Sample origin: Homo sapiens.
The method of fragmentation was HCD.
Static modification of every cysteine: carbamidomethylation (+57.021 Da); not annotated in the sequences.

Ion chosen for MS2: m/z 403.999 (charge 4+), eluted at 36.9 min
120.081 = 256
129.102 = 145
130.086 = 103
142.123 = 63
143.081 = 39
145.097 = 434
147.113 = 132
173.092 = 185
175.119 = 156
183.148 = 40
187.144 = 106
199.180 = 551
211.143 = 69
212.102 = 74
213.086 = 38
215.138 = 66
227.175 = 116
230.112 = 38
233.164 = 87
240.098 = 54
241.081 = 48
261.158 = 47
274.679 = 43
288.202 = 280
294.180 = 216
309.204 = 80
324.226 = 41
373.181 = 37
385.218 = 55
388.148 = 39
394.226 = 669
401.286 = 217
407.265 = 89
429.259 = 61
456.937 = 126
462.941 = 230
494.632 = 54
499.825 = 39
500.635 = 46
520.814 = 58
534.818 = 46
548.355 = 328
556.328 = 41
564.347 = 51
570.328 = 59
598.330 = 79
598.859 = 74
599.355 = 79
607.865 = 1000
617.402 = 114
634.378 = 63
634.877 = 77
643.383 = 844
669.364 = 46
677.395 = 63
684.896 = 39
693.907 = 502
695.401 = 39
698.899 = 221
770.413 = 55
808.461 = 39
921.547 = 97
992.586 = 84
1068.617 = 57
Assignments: 120.081 (immonium F); 129.102 (y1-H2O); 130.086 (y1-NH3); 145.097 (TA-CO internal); 147.113 (y1); 173.092 (TA internal); 183.148 (PL-CO internal); 187.144 (LT-CO internal); 199.180 (a2); 211.143 (PL internal); 215.138 (LT internal); 227.175 (b2); 233.164 (LF-CO internal); 261.158 (LF internal); 294.180 (y2); 309.204 (y5²⁺); 324.226 (PLL internal); 373.181 (SER internal); 407.265 (y3); 429.259 (y11³⁺); 462.941 (y12³⁺); 499.825 (y8²⁺); 500.635 (y13³⁺); 564.347 (y9²⁺); 598.859 (y10-H2O²⁺); 599.355 (y10-NH3²⁺); 607.865 (y10²⁺); 617.402 (y5); 634.378 (y11-H2O²⁺); 634.877 (y11-H2O²⁺ 13C); 643.383 (y11²⁺); 684.896 (y12-H2O²⁺); 693.907 (y12²⁺)
Top candidate: LLTASERPKPLLFK
Confidence: 0.99
Modified residues: none; Calculated mass: 1611.9712 Da; Matched intensity: 65%; Source protein: UDP-glucose:glycoprotein glucosyltransferase 1 (UGGT1, Q9NYU2); Protein's organism: Homo sapiens; Order not shown by the fragments: R7-K9, P10-L11